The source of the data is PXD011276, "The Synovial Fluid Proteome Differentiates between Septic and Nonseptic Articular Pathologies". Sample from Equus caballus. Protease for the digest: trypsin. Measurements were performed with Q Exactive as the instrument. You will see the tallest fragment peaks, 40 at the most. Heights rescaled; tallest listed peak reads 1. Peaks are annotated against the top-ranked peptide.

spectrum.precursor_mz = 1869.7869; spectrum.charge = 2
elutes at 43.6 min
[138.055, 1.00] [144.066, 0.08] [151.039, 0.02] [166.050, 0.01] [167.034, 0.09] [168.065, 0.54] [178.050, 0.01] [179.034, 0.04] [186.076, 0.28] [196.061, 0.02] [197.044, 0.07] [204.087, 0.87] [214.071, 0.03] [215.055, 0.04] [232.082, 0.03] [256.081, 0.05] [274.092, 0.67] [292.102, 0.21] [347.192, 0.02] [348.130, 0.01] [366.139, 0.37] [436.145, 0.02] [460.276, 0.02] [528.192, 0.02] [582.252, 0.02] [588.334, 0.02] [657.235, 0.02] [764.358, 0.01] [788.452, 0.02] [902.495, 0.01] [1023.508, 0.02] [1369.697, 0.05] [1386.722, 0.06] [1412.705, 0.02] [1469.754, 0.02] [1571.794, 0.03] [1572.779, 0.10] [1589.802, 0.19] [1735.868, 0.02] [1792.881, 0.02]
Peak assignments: 347.192 y3; 460.276 y4; 588.334 y5; 788.452 y7; 902.495 y8; 582.252 b5-NH3; 1023.508 b9-NH3; 138.055 ox HexNAc fragment; 144.066 ox HexNAc fragment; 168.065 ox HexNAc-2H2O; 186.076 ox HexNAc-H2O; 204.087 ox HexNAc; 274.092 ox NeuAc-H2O; 292.102 ox NeuAc; 366.139 ox HexHexNAc; 528.192 ox Hex2HexNAc; 657.235 ox HexHexNAcNeuAc; 1386.722 Y0; 1589.802 Y1; 1735.868 Y1+Fuc; 1792.881 Y2
Plausible peptides:
#1 QELN(HexNAc4Hex5Fuc1NeuAc2)NSLQLAEK at M+1: 0.90
Modifications: an N-glycan of composition HexNAc4Hex5Fuc1NeuAc2 on N4
Molecular formula: C148H245N23O87
Theoretical neutral mass: 3736.5454 Da
Bonds covered: 5 of 11
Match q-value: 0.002
From protein: Clusterin (CLU, Q29482)
Protein's organism: Equus caballus
Neutral mass: 3737.559 Da (M+1 peak)